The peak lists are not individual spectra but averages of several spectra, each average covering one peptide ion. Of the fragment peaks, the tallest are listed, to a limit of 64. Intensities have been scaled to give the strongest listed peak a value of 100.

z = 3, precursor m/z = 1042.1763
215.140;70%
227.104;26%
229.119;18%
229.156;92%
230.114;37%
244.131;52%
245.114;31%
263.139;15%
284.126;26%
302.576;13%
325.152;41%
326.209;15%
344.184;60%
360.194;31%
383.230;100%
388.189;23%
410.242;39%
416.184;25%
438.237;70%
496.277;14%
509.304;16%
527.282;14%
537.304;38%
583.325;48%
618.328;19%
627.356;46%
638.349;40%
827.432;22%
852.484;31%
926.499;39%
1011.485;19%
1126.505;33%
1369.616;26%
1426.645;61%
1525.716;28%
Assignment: Q[-17.0265]GVGLVVDPM[+15.9949]SLQYLVGGSVDYTEGLEGSR
Match confidence: 0.90
Mods: cyclisation to pyroglutamate on Q1 and oxidation on M10 | Formula: C136H214N34O48S | Calculated mass: 3123.5070 Da | Bonds covered: 9 of 29 | Taxon: Escherichia coli
Annotation:
internal GSV	244.131
b4	325.152
a5	410.242
b5	438.237
a6	509.304
b6	537.304
y6	618.328
y9	1011.485
y10	1126.505
y13	1369.616
y14	1426.645
y15	1525.716

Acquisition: This sample is of Escherichia coli origin. Fragmentation by HCD.